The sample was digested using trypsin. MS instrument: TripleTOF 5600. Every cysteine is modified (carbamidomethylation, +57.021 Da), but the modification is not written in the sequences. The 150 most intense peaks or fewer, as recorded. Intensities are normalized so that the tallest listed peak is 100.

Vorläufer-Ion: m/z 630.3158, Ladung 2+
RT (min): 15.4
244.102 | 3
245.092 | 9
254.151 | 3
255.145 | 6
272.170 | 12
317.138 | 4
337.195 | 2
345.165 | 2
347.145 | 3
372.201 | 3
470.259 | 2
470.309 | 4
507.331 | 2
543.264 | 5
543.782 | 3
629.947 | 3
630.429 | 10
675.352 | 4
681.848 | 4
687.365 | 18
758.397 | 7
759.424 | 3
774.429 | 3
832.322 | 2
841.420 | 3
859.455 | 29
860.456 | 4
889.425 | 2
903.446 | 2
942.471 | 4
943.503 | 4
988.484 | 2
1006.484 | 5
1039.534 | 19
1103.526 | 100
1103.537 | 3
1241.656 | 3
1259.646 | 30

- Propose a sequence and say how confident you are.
  GVPM[+15.9949]TAGCVVPR
Chance of being right: 0.99

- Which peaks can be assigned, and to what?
  859.455 is y8 | 1039.534 is y10-CH4SO | 687.365 is y6 | 272.170 is y2 | 758.397 is y7 | 255.145 is y2-NH3 | 543.264 is y10-H2O 2+ | 1006.484 is y9 | 860.456 is y8 iso1 | 470.309 is y4 | 1103.537 is y10 | 254.151 is b3 | 841.420 is y8-H2O | 988.484 is y9-H2O

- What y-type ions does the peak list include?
  y2, y4, y6, y7, y8, y9 and y10.

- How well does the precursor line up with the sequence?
  Expected m/z 630.3154; deviation +0.7 ppm.